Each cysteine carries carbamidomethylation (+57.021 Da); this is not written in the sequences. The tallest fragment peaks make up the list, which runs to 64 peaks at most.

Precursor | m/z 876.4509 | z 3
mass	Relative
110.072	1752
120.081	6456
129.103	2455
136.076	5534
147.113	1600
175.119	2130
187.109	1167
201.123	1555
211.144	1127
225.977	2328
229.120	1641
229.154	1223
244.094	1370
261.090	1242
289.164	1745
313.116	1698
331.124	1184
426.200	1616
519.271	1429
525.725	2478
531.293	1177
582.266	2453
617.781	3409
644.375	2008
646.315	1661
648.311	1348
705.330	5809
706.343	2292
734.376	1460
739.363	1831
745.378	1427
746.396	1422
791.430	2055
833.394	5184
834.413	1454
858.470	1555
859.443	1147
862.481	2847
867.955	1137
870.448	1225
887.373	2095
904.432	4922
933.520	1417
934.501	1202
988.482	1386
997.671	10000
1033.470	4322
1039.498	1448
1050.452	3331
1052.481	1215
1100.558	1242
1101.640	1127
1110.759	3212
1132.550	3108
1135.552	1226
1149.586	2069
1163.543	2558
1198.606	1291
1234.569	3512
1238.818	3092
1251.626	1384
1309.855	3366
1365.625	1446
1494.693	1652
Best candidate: VGVQDFVLLENYTSEAAFIENLR - 0.90
Modified residues: none
Chemical formula: C119H183N29O38
Monoisotopic mass: 2626.3279 Da
Error: +1.1 ppm
Intensity explained: 25%
Cleavages seen: 10 of 22
Precursor neutral mass: 2626.331 Da
Order not fixed by the main ion series: V1-F6, L9-T13, S14-E15, E20-L22
Peak labels: Imm-F (120.081), Imm-Y (136.076), y10-NH3 (1132.550), y7 (862.481), a2 (129.103), y1 (175.119), y10 (1149.586), y6 (791.430), y5 (644.375), b6 (646.315), b8 (858.470), b7 (745.378), y8 (933.520), parent-H2O+++ (870.448), y4 (531.293)
Looks chimeric with: DLHDMFQYLAMEVEAQGEMVNR/3 at m/z 876.07, with b2 (229.120), y2 (289.164), y4 (519.271), y5 (648.311), y6 (705.330), y7 (833.394), b7 (887.373), y8 (904.432), y9 (1033.470)

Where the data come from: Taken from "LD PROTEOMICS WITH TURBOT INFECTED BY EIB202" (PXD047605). Species of origin: Scophthalmus maximus. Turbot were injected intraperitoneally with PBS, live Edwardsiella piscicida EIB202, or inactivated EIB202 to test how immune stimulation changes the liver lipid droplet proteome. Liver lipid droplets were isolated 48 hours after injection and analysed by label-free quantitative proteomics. Digestion was done with trypsin. Note that the data were acquired on Q Exactive HF with HCD fragmentation.